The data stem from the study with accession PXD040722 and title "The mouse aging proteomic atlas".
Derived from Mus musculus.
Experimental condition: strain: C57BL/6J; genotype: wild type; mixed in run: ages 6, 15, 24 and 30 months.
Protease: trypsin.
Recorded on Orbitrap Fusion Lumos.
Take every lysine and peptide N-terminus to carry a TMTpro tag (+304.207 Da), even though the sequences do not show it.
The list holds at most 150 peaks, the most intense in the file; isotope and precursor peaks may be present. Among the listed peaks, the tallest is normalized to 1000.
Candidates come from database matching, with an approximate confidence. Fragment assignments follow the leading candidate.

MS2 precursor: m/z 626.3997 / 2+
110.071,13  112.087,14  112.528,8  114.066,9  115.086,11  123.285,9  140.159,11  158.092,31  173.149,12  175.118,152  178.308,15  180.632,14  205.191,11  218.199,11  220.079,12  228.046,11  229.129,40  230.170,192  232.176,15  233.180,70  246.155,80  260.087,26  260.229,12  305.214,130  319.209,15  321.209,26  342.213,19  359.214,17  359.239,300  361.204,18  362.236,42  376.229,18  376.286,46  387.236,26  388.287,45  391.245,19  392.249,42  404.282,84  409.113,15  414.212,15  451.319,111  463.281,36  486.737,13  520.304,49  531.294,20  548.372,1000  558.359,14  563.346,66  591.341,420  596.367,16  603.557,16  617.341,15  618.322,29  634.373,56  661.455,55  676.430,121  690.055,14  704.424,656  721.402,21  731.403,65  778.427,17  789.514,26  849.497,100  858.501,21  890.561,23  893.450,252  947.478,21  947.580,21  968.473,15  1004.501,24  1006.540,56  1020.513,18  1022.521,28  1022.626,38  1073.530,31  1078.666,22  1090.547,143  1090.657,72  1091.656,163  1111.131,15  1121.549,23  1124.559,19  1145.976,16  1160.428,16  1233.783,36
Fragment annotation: 451.319 y1 +K, 548.372 y2 +P, 661.455 y3 +I, 789.514 y5 +GA, 890.561 y6 +T, 362.236 b1 +G, 463.281 b2 +T, 520.304 b3 +G, 591.341 b4 +A, 704.424 b5 +I, 563.346 a4, 676.430 a5, 305.214 cleaved tag
Proposed peptides:
1. GTGAIPK [98%]
Mods: only the fixed ones
Formula: C44[13C]14H100N10[15N]4O15
Theoretical neutral mass: 1250.7844 Da
Explained intensity: 48%
Source protein: EH domain-binding protein 1-like protein 1 (Ehbp1l1, Q99MS7)
Position in protein: 1374-1380
Measured neutral mass: 1250.785 Da
Residues the ladder does not order: none